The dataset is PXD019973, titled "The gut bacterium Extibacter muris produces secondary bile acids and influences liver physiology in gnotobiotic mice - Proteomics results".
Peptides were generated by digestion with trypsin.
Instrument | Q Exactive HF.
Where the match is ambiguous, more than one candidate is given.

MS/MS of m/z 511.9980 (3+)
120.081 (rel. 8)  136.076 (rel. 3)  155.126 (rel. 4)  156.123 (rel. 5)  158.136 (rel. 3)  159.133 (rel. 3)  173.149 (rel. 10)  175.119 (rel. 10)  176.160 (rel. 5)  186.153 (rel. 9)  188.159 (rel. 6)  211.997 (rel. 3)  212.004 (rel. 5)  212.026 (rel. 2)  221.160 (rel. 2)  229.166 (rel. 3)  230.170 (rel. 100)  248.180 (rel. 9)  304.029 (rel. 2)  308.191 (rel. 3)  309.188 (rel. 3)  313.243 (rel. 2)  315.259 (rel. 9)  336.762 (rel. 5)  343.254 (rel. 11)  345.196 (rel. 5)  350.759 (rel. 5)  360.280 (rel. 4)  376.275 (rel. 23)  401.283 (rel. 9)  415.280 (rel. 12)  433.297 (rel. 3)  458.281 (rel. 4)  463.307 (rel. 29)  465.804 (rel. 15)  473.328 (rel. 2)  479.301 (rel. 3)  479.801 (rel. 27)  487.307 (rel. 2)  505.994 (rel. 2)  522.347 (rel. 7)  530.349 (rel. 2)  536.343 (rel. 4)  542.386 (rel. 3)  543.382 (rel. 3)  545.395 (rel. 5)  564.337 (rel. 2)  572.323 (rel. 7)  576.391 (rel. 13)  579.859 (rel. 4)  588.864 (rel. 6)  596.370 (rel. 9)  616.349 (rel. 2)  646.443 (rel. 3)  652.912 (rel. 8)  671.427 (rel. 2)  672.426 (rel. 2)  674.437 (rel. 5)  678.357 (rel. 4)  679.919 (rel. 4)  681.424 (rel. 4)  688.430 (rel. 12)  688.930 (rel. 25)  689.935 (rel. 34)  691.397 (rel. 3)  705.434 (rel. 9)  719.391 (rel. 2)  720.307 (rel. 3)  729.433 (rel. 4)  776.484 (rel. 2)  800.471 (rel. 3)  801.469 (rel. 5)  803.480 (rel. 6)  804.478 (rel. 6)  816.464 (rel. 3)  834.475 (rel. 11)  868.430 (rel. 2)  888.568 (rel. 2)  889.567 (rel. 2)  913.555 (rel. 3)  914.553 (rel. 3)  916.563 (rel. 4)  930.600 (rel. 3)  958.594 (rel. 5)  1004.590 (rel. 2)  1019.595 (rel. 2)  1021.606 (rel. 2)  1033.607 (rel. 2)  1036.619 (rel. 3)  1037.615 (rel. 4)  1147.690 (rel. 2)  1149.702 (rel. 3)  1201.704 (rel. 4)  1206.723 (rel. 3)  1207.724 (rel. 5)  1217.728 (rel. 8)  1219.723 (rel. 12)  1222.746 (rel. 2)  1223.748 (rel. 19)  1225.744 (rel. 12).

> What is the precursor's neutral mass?
1532.972 Da. Working: subtract the proton mass 1.00728 from the m/z, then multiply by 3.

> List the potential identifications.
- [TMT6plex]-LK[TMT6plex]EEISK[TMT6plex] (90%)

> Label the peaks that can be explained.
230.170,tag ion
463.307,y2
479.801,b4^2
376.275,y1
576.391,y3
415.280,b3^2
834.475,y5
343.254,b1
315.259,a1
596.370,y6^2
705.434,y4
958.594,b4
350.759,b2^2
536.343,b5^2
579.859,b6^2
729.433,internal K[TMT6plex]EEI
930.600,a4
816.464,y5-H2O
616.349,internal K[TMT6plex]EE
505.994,precursor-H2O^3

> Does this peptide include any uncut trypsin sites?
The chain stayed uncut after K2, which makes 1.

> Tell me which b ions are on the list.
b1, b2, b3, b4, b5 and b6.